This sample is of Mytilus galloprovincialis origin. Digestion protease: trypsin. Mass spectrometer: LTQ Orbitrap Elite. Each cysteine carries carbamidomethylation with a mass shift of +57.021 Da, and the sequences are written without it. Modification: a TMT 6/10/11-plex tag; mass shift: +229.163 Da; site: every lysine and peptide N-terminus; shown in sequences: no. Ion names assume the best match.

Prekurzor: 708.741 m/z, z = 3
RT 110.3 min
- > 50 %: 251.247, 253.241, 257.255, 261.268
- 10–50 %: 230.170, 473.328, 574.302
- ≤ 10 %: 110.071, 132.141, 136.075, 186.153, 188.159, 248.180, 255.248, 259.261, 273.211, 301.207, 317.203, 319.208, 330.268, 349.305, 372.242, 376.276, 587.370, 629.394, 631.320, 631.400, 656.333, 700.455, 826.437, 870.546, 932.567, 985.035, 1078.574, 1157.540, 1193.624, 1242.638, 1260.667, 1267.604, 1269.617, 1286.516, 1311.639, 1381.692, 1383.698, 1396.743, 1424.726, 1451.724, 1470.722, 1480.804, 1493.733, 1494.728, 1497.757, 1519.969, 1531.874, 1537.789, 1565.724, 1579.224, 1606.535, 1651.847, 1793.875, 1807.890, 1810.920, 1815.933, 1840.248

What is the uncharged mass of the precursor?
The m/z less the proton mass (1.00728), all multiplied by 3, is 2123.201 Da.

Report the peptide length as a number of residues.
13 residues long.

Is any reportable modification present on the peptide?
The answer is no.

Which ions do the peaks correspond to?
473.328 is y2, 230.170 is tag ion, 574.302 is b4, 376.276 is y1, 587.370 is y3, 700.455 is y4, 301.207 is b1, 136.075 is imm Y, 273.211 is a1, 372.242 is b2, 826.437 is b11++, 656.333 is b8++

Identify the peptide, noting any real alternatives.
AASDKYCGLLNPK (confidence 99%)

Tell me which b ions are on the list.
b1, b2, b4, b8 and b11.